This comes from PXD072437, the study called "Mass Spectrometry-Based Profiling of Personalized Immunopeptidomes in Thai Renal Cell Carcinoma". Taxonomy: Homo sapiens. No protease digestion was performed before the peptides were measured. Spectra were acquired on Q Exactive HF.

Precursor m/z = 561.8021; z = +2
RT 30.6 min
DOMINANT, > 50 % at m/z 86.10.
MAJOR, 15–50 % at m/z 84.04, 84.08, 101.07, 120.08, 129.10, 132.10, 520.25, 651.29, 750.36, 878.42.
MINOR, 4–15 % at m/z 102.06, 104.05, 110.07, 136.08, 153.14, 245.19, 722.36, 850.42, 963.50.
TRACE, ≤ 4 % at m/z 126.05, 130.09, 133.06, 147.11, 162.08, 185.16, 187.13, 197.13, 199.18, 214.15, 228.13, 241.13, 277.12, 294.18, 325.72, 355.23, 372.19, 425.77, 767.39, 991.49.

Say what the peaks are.
132.10: y(1), 245.19: y(2), 520.25: b(4), 651.29: b(5), 750.36: b(6), 878.42: b(7), 355.23: y(3)-H2O, 241.13: b(2)-NH3, 722.36: a(6), 850.42: a(7), 228.13: internal VQ, 84.04: immonium Q-NH3, 86.10: immonium L/I, 101.07: immonium Q, 104.05: immonium M, 120.08: immonium F

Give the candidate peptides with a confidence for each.
TRFDMVQLI
Match probability: 0.98

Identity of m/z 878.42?
The signal at m/z 878.42 is annotated b(7): the first 7 residues (TRFDMVQ), charge 1+.

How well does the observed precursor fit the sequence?
Calculated m/z 561.8024 implies an error of -0.6 ppm.